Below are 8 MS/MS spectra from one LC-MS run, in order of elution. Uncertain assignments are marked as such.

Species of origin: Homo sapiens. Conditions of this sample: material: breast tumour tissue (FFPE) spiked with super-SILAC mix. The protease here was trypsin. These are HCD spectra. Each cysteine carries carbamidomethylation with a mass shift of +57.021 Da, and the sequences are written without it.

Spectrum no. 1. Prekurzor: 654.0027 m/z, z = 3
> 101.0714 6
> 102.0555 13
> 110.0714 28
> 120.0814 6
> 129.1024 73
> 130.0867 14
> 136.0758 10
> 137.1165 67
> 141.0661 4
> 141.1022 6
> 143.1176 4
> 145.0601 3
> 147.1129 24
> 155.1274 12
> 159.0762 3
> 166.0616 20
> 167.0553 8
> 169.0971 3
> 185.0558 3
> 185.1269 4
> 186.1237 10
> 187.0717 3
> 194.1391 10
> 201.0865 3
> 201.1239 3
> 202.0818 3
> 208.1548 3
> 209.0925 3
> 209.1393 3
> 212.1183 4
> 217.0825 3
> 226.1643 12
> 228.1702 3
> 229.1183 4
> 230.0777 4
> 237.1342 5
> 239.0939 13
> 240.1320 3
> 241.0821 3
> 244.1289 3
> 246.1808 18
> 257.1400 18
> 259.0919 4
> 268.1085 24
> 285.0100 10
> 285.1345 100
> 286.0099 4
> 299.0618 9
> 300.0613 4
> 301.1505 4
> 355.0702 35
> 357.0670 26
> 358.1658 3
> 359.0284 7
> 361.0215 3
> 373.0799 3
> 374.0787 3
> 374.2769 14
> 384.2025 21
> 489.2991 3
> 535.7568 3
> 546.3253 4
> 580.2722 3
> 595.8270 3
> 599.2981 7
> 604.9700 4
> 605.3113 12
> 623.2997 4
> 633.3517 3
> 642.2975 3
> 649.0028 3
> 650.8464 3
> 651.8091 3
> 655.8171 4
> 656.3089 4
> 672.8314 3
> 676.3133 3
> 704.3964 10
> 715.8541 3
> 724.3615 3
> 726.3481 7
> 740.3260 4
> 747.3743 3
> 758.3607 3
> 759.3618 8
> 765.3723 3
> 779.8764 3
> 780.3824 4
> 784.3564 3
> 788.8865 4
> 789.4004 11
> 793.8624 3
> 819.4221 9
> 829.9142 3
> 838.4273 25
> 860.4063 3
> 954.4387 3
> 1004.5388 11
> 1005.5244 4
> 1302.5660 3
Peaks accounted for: 102.0555 -> imm E | 110.0714 -> imm H | 120.0814 -> imm F | 129.1024 -> y1-H2O | 130.0867 -> y1-NH3 | 147.1129 -> y1 | 228.1702 -> y2-H2O | 246.1808 -> y2 | 257.1400 -> a2 | 285.1345 -> b2 | 301.1505 -> int(GKD) | 374.2769 -> y3 | 384.2025 -> b3 | 489.2991 -> y4 | 546.3253 -> y5 | 604.9700 -> y17+++ | 633.3517 -> y6 | 650.8464 -> y13-H2O++ | 704.3964 -> y7 | 715.8541 -> y14-NH3++ | 780.3824 -> y15-NH3++ | 788.8865 -> y15++ | 793.8624 -> b15++ | 819.4221 -> y8 | 829.9142 -> y16-NH3++ | 838.4273 -> y16++ | 1004.5388 -> y10
Peptide call: FHVEEEGKGKDASGN[Deamidated]KVK (prob. 99%)

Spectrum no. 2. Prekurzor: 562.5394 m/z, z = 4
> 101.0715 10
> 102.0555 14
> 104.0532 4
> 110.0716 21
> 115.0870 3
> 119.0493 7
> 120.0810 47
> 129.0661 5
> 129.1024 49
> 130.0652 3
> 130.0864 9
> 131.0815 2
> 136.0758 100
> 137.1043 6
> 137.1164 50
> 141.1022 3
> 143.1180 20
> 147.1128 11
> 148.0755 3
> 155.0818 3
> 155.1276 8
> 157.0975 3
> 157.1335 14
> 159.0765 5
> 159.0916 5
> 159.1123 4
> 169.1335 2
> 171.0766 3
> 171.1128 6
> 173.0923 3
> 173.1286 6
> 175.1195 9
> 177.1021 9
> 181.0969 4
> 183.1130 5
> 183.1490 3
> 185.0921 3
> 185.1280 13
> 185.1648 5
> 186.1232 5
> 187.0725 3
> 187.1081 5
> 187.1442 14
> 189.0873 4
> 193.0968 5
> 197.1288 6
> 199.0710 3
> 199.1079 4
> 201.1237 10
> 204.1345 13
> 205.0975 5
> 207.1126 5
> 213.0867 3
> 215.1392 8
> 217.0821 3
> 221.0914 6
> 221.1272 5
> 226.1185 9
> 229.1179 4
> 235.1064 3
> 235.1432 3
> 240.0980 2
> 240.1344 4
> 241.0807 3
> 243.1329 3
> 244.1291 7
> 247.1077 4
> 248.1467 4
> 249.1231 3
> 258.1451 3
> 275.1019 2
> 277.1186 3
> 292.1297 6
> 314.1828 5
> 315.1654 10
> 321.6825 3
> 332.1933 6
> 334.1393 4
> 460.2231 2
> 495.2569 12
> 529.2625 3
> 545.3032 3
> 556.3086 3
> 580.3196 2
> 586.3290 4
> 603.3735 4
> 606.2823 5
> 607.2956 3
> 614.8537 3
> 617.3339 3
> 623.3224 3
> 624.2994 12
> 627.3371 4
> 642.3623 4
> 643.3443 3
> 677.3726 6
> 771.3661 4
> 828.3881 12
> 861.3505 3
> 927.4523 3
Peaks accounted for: 101.0715 -> imm Q | 102.0555 -> imm E | 120.0810 -> imm F | 129.1024 -> y1-H2O | 130.0864 -> y1-NH3 | 136.0758 -> imm Y | 147.1128 -> y1 | 186.1232 -> y2-H2O | 187.1081 -> y2-NH3 | 193.0968 -> a2 | 204.1345 -> y2 | 221.0914 -> b2 | 240.1344 -> int(SAV-H2O) | 258.1451 -> int(SAV) | 314.1828 -> y3-H2O | 315.1654 -> y3-NH3 | 332.1933 -> y3 | 334.1393 -> int(GFE) | 495.2569 -> y4 | 606.2823 -> y5-H2O | 624.2994 -> y5 | 771.3661 -> y6 | 828.3881 -> y7 | 927.4523 -> y8
Peptide call: YGIDKDKVDKSAVGFEYQGK (prob. 90%)

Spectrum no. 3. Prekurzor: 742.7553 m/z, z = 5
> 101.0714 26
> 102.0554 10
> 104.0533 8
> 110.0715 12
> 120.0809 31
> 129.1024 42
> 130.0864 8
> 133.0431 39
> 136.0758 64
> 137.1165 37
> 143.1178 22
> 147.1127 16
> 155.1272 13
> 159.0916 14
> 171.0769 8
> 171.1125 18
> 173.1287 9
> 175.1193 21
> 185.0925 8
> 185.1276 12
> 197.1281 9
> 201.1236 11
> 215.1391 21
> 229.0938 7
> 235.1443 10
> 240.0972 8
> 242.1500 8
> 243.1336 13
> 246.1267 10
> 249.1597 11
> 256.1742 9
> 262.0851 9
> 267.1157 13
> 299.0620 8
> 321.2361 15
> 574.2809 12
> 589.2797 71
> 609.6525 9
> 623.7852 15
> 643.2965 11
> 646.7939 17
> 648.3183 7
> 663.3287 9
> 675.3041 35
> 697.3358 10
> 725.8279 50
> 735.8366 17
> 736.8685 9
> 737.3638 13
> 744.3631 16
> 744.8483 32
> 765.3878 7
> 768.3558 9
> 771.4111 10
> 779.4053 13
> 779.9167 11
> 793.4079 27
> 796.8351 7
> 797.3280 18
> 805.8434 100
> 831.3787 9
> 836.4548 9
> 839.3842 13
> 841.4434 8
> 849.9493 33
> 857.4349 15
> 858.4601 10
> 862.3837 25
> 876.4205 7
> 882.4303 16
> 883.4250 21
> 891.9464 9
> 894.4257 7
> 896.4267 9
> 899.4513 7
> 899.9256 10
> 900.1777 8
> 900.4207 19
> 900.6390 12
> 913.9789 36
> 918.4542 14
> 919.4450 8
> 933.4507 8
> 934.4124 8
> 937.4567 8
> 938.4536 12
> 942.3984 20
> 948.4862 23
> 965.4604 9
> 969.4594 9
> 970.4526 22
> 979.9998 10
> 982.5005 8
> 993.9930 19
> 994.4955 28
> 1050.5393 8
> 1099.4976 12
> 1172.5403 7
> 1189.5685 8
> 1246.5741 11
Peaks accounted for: 101.0714 -> imm Q | 102.0554 -> imm E | 133.0431 -> imm C(cam) | 143.1178 -> a2 | 159.0916 -> imm W | 171.1125 -> b2 | 175.1193 -> y1 | 574.2809 -> y4-H2O | 589.2797 -> y9++ | 609.6525 -> b16+++ | 646.7939 -> y10++ | 675.3041 -> y11++ | 725.8279 -> y12++ | 736.8685 -> b13++ | 737.3638 -> b13++ iso1 | 793.4079 -> b14++ | 796.8351 -> y13-H2O++ | 797.3280 -> y13-NH3++ | 805.8434 -> y13++ | 841.4434 -> b15-NH3++ | 849.9493 -> b15++ | 862.3837 -> y14++ | 913.9789 -> b16++ | 942.3984 -> y15++ | 993.9930 -> b17++ | 994.4955 -> b17++ iso1 | 1050.5393 -> b18++
Peptide call: IGDTWSKKDNRGNLLQCICTGN[Deamidated]GRGEWKCER (prob. 90%)

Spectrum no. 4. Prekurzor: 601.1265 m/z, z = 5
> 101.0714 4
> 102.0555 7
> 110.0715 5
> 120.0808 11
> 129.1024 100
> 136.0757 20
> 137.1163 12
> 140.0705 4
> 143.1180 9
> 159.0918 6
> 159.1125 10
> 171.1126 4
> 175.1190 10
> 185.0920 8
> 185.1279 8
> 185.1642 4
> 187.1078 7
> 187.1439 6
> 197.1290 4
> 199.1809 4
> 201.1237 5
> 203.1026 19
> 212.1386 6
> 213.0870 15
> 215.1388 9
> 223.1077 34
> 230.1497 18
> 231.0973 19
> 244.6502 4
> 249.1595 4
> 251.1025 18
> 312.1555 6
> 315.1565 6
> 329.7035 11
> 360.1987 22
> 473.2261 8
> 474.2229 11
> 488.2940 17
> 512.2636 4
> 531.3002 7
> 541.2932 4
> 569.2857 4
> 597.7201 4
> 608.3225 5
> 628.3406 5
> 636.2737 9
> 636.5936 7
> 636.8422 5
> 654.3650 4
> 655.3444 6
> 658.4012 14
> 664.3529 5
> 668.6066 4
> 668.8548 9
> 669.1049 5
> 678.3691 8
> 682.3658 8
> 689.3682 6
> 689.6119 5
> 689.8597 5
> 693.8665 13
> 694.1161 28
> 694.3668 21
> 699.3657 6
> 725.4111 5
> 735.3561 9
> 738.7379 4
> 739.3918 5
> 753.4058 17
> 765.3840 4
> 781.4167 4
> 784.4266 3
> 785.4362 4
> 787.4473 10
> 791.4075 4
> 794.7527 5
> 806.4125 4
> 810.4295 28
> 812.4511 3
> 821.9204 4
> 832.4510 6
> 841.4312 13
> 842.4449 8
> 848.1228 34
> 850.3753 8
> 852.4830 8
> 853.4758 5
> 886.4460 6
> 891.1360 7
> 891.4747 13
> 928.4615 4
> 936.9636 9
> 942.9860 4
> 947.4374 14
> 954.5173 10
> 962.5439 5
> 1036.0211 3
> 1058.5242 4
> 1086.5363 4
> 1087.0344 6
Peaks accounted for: 101.0714 -> imm Q | 102.0555 -> imm E | 175.1190 -> y1 | 212.1386 -> b2-H2O | 230.1497 -> b2 | 244.6502 -> y4++ | 329.7035 -> y6++ | 360.1987 -> y3 | 488.2940 -> y4 | 597.7201 -> precursor-NH3^5 | 658.4012 -> y6 | 781.4167 -> y20+++ | 784.4266 -> y14-NH3++ | 787.4473 -> y7 | 810.4295 -> y21+++ | 821.9204 -> b14-H2O++ | 848.1228 -> y22+++ | 891.1360 -> y23+++ | 891.4747 -> y23+++ iso1 | 942.9860 -> b16-NH3++
Peptide call: TKTEISEMNRNISRLQAEIEGLKGQR (prob. 90%)

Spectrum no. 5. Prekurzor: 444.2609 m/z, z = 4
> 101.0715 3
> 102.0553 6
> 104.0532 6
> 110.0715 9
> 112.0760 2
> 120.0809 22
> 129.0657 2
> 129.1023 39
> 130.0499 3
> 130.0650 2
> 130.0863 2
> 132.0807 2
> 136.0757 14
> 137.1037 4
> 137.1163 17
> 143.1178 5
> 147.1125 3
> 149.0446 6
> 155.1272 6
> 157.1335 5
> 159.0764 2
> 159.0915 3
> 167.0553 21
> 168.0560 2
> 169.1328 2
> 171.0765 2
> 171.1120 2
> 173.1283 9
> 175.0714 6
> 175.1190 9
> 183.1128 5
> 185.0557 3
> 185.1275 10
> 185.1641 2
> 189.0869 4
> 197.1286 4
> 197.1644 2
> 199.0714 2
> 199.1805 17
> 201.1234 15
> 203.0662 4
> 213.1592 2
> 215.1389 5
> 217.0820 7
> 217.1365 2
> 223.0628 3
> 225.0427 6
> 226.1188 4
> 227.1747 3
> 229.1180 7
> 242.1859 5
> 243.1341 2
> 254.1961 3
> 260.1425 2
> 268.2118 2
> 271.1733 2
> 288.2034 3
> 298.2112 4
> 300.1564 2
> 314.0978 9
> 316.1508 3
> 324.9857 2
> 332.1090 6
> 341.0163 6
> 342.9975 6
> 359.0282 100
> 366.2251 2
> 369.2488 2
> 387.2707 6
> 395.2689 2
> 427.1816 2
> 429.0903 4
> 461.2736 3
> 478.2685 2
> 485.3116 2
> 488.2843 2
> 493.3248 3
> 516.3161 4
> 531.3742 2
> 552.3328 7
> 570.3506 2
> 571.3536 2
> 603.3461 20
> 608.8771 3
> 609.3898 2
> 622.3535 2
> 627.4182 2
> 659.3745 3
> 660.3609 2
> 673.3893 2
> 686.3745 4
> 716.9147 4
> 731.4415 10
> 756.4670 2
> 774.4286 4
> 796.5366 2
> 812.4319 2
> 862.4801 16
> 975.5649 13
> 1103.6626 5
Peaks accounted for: 102.0553 -> imm E | 104.0532 -> imm M | 175.1190 -> y1 | 199.1805 -> a2 | 227.1747 -> b2 | 271.1733 -> y2-NH3 | 288.2034 -> y2 | 314.0978 -> int(DSE-H2O) | 316.1508 -> int(LDS) | 332.1090 -> int(DSE) | 366.2251 -> y6++ | 387.2707 -> y3 | 488.2843 -> y8++ | 516.3161 -> y4 | 552.3328 -> y9++ | 603.3461 -> y5 | 608.8771 -> y10++ | 673.3893 -> y11++ | 716.9147 -> y12++ | 731.4415 -> y6 | 774.4286 -> y13++ | 862.4801 -> y7 | 975.5649 -> y8 | 1103.6626 -> y9
Peptide call: LLDSEIKIMKSEVLR (prob. 99%)

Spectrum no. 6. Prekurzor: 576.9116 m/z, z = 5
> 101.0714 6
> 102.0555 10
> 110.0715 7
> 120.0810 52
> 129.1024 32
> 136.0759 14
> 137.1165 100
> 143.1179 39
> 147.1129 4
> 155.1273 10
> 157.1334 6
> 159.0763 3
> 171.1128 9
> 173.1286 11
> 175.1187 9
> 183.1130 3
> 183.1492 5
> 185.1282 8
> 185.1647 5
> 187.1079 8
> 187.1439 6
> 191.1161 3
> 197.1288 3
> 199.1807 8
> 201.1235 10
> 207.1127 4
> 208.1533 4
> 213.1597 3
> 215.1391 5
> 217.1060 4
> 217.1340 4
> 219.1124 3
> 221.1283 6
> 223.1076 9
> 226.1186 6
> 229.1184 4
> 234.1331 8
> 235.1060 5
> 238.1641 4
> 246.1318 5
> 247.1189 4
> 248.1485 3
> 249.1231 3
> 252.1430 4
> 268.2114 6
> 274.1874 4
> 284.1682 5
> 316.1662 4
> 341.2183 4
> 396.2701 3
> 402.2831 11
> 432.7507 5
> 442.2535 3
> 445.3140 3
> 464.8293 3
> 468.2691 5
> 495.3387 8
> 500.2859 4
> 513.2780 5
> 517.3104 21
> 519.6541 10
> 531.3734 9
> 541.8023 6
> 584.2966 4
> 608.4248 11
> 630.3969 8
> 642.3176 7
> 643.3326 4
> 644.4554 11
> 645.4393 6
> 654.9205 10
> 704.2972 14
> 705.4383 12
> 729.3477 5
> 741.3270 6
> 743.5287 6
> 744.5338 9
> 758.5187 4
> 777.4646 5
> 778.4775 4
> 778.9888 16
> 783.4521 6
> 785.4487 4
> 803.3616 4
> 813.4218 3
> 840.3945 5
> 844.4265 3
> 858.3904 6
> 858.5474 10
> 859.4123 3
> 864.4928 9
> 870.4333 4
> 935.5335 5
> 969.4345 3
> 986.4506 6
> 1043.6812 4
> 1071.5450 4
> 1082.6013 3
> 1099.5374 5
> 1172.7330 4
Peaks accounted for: 101.0714 -> imm Q | 102.0555 -> imm E | 120.0810 -> b2-NH3++ | 175.1187 -> y1 | 238.1641 -> b2-H2O | 274.1874 -> y2 | 402.2831 -> y3 | 432.7507 -> y7++ | 468.2691 -> y8++ | 500.2859 -> y4-NH3 | 513.2780 -> b4 | 517.3104 -> y4 | 541.8023 -> y9++ | 630.3969 -> y5 | 642.3176 -> b5 | 729.3477 -> b6 | 777.4646 -> y6 | 840.3945 -> b7-H2O | 858.3904 -> b7 | 864.4928 -> y7 | 935.5335 -> y8 | 969.4345 -> b8-NH3 | 986.4506 -> b8 | 1071.5450 -> a9 | 1082.6013 -> y9 | 1099.5374 -> b9
Peptide call: VRQEESEQIKTLNN[Deamidated]KFASFIDKVR (prob. 55%); alternatively VRQEESEQIKTLN[Deamidated]NKFASFIDKVR (prob. 40%)
These differ only in where the modification sits.

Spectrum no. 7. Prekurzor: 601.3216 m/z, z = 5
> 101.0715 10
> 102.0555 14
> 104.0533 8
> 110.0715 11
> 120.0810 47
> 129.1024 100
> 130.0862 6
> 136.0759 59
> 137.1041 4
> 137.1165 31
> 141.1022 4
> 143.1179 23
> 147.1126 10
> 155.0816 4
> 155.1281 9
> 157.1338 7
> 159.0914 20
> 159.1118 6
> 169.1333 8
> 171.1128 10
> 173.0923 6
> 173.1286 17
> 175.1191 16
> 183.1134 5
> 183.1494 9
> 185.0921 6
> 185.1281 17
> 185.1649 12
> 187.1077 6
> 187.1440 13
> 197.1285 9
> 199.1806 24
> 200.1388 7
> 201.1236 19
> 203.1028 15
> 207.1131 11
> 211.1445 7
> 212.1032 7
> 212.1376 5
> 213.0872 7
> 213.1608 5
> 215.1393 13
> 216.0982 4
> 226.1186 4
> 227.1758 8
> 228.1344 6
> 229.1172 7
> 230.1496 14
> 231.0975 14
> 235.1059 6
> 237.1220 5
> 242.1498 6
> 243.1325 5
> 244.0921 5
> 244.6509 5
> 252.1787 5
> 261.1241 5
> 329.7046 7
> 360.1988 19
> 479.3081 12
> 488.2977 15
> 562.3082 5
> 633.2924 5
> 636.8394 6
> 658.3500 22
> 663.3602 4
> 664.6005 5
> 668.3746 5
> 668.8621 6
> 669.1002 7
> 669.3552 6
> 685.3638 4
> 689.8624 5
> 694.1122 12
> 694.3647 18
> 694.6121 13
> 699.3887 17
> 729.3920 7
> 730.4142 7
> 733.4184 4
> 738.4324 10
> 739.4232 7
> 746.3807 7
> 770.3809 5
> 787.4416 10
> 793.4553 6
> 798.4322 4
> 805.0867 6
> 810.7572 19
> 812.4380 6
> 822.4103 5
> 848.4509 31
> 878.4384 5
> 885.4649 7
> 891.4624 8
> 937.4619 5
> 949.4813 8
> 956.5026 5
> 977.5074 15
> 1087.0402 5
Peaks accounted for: 101.0715 -> imm Q | 102.0555 -> imm E | 104.0533 -> imm M | 175.1191 -> y1 | 212.1376 -> b2-H2O | 230.1496 -> b2 | 244.6509 -> y4++ | 329.7046 -> y6++ | 360.1988 -> y3 | 488.2977 -> y4 | 787.4416 -> y7 | 810.7572 -> y21+++ | 822.4103 -> b14-H2O++ | 848.4509 -> y22+++ | 891.4624 -> y23+++
Peptide call: TKTEISEMN[Deamidated]RNISRLQAEIEGLKGQR (prob. 35%); alternatively TKTEISEMNRN[Deamidated]ISRLQAEIEGLKGQR (prob. 35%); alternatively TKTEISEMNRNISRLQ[Deamidated]AEIEGLKGQR (prob. 15%)
These differ only in where the modification sits.

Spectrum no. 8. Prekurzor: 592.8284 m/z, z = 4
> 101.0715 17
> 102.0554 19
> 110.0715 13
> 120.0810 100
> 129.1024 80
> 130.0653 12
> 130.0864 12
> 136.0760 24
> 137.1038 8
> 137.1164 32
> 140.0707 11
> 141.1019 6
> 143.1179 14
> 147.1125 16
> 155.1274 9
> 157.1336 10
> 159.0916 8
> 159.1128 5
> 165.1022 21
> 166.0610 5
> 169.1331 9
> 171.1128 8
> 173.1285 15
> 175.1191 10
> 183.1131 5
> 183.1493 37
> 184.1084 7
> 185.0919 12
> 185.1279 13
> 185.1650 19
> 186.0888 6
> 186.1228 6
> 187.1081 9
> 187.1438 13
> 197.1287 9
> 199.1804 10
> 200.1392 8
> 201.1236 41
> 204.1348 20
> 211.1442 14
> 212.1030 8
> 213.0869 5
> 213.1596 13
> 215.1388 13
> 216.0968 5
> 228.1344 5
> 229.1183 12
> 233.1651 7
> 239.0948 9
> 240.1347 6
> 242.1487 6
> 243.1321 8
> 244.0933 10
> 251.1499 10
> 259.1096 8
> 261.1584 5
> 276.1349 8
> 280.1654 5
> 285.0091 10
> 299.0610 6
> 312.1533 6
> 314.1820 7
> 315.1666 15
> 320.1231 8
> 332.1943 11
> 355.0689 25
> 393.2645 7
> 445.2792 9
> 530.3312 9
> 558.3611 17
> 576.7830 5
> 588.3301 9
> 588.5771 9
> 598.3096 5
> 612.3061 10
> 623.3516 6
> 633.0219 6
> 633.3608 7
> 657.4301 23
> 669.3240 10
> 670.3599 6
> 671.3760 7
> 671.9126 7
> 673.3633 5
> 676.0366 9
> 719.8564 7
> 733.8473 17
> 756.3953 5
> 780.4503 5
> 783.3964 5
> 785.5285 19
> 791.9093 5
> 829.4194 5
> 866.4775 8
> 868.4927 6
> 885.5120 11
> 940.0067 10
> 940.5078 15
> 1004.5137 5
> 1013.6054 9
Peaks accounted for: 101.0715 -> a1 | 102.0554 -> imm E | 129.1024 -> y1-H2O | 130.0864 -> y1-NH3 | 147.1125 -> y1 | 186.1228 -> y2-H2O | 187.1081 -> y2-NH3 | 204.1348 -> y2 | 212.1030 -> b2-H2O | 213.0869 -> b2-NH3 | 314.1820 -> y3-H2O | 315.1666 -> y3-NH3 | 332.1943 -> y3 | 393.2645 -> y7++ | 445.2792 -> y4 | 558.3611 -> y5 | 576.7830 -> b10-H2O++ | 588.3301 -> precursor-H2O++++ | 588.5771 -> precursor-NH3++++ | 612.3061 -> b11-H2O++ | 633.0219 -> y17+++ | 633.3608 -> y17+++ iso1 | 657.4301 -> y6 | 669.3240 -> b12-H2O++ | 676.0366 -> y18+++ | 733.8473 -> b13-H2O++ | 785.5285 -> y7 | 940.5078 -> y17-NH3++
Peptide call: QTLENERGELANEVKVLLQGK (prob. 90%)